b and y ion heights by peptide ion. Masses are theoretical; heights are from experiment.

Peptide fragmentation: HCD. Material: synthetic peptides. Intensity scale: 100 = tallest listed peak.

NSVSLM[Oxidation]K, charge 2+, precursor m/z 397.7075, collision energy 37
  147.113,60% [y1]
  202.082,28% [b2]
  294.148,100% [y2]
  301.151,5% [b3]
  407.232,23% [y3]
  494.264,77% [y4]
  593.333,12% [y5]
  680.365,11% [y6]

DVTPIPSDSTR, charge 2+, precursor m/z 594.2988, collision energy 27
  175.119,1% [y1]
  215.103,29% [b2]
  276.167,1% [y2]
  316.150,16% [b3]
  331.659,13% [y6^2+]
  363.199,4% [y3]
  388.201,3% [y7^2+]
  413.203,2% [b4]
  436.727,16% [y8^2+]
  487.251,28% [y9^2+]
  526.287,2% [b5]
  565.258,2% [y5]
  662.310,100% [y6]
  775.394,6% [y7]
  872.447,74% [y8]
  973.495,9% [y9]

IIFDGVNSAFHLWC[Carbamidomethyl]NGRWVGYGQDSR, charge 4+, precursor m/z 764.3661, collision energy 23
  175.119,2% [y1]
  227.175,30% [b2]
  262.151,11% [y2]
  374.244,2% [b3]
  489.271,2% [b4]
  546.292,1% [b5]
  562.258,1% [y5]
  601.304,1% [b11^2+]
  640.810,1% [y11^2+]
  663.325,1% [b17^3+]
  664.308,1% [y16^3+]
  697.832,1% [y12^2+]
  713.331,1% [y17^3+]
  737.010,1% [y18^3+]
  750.885,2% [b13^2+]
  766.020,2% [y19^3+]
  777.847,2% [y13^2+]
  782.343,1% [y7]
  804.035,8% [y20^3+]
  837.057,2% [y21^3+]
  846.436,1% [b8]
  856.065,17% [y22^3+]
  870.887,4% [y14^2+]
  881.411,1% [y8]
  894.407,22% [y23^3+]
  927.429,3% [y15^2+]
  943.430,100% [y24^3+]
  981.124,7% [y25^3+]
  994.483,1% [b17^2+]
  995.958,3% [y16^2+]
  1069.492,2% [y17^2+]
  1105.011,1% [y18^2+]
  1148.527,2% [y19^2+]
  1205.548,3% [y20^2+]
  1341.107,1% [y23^2+]